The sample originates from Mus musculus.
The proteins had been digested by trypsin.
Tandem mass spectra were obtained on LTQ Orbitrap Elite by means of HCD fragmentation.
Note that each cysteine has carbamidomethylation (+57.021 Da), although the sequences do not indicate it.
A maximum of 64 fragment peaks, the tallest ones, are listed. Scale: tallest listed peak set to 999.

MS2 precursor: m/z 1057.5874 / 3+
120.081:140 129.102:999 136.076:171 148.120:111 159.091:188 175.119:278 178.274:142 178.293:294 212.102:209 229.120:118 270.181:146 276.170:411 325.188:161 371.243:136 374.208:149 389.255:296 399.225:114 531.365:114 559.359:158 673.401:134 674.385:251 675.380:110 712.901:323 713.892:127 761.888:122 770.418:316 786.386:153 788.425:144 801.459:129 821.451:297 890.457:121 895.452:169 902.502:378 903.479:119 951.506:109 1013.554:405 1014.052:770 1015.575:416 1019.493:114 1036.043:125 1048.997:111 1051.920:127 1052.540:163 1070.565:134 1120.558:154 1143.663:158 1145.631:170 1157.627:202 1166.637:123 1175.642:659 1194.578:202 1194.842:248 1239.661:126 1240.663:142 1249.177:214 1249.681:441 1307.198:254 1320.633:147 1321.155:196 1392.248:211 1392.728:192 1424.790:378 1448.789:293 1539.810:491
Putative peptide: FKLGLDFPNLPYLIDGSHKITQSNAILR
Chance of being right: 99%
Not ruled out: -
Elemental formula: C147H232N38O40; Precursor error: +3.6 ppm; Backbone bonds with an ion: 13 of 27; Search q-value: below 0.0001
Assignments: 120.081 = imm(F); 136.076 = imm(Y); 175.119 = y1; 212.102 = int(PN); 229.120 = int(LD); 276.170 = b2; 325.188 = int(PNL); 371.243 = b3-H2O; 374.208 = int(LPY); 389.255 = b3; 399.225 = int(LGLD); 531.365 = a5; 559.359 = b5; 673.401 = y6; 674.385 = b6; 675.380 = y12-H2O++; 712.901 = y13++; 770.418 = y14++; 801.459 = y7; 821.451 = b7; 902.502 = y8; 1013.554 = y18++; 1014.052 = y18++ iso1; 1015.575 = y9; 1145.631 = b10; 1166.637 = y21-H2O++; 1175.642 = y21++; 1240.663 = b22-H2O++; 1249.177 = y22++; 1249.681 = b22++; 1424.790 = y13; 1539.810 = y14